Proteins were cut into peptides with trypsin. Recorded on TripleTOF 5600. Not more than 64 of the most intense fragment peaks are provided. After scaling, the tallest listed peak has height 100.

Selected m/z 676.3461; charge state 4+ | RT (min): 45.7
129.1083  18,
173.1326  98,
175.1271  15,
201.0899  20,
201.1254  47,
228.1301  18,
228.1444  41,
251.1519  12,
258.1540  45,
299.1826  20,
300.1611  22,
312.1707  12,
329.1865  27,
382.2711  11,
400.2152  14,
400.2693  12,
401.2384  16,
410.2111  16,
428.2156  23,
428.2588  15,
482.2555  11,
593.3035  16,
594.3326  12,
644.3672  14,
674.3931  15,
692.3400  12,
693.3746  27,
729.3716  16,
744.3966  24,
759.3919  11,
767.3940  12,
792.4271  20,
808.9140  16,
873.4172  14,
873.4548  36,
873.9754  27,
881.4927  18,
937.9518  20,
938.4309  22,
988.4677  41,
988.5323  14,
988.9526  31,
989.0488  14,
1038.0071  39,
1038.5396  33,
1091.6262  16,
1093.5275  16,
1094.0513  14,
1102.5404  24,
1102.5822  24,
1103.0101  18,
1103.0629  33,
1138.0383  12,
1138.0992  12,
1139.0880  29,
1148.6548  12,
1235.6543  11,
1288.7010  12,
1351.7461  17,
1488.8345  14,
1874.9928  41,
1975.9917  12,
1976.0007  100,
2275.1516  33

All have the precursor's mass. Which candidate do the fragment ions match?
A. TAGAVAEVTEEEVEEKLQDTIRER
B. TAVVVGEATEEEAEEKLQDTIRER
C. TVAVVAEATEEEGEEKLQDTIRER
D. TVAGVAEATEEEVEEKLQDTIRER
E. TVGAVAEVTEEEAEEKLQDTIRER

Choose E, TVGAVAEVTEEEAEEKLQDTIRER. Matching the b and y ions to the spectrum gives 3 for A, 8 for B, 3 for C, 10 for D and 17 for E.

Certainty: confident
Peak annotations:
y5+: 674.3931
y10++: 644.3672
y12++: 744.3966
y13++: 808.9140
y14++: 873.4548
y15++: 937.9518
y16+: 1975.9917
y16++: 988.4677
y17++: 1038.0071
y17+++: 692.3400
y18++: 1102.5404
y19+: 2275.1516
y19++: 1138.0383
b2+: 201.1254
b3+: 258.1540
b4+: 329.1865
b5+: 428.2588
y18-H2O++: 1093.5275
y18-NH3++: 1094.0513
a2+: 173.1326
int(VAE): 300.1611
y16++ isotope: 988.9526